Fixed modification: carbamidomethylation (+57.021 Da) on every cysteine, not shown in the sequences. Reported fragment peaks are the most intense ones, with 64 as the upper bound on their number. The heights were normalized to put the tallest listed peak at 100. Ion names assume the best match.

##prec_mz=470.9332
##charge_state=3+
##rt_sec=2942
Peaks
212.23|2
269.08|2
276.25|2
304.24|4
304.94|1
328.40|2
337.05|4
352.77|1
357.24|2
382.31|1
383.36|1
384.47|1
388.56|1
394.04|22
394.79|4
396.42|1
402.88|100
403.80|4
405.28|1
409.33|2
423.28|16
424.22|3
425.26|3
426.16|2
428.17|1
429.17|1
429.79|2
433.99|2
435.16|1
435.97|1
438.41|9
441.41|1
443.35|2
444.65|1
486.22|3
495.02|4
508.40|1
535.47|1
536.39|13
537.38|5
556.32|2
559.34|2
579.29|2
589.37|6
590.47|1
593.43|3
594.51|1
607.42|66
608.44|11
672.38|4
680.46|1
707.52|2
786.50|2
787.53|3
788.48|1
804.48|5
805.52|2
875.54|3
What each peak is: y2 at 276.25, b6(2+) at 304.24, y7-H2O(2+) at 394.04, y7(2+) at 402.88, y3 or b4 at 423.28, y8(2+) or b9(2+) at 438.41, y4 or b5 at 536.39, b11-H2O(2+) at 559.34, b6-H2O at 589.37, b6-H2O M+1 at 590.47, y5 at 593.43, y5 M+1 at 594.51, b6 at 607.42, b6 M+1 at 608.44, y7-H2O at 786.50, y7 at 804.48, y7 M+1 at 805.52
Candidates, best first:
- HVSVLAPNGLFTR - 0.99
Mods: none; Molecular formula: C64H103N19O17; Cleavages seen: 3 of 12; Observed mass: 1409.778 Da; Order not fixed by the main ion series: H1-A6, P7-N8, G9-F11, T12-R13

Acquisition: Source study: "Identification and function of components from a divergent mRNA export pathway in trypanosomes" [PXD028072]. This sample is of Trypanosoma cruzi Dm28c origin. Recorded for this sample: strain: Dm28c; genotype: wild type. Digestion was done with trypsin. Run on LTQ Orbitrap XL ETD. Fragments were measured at unit resolution, so match them within 0.5 m/z.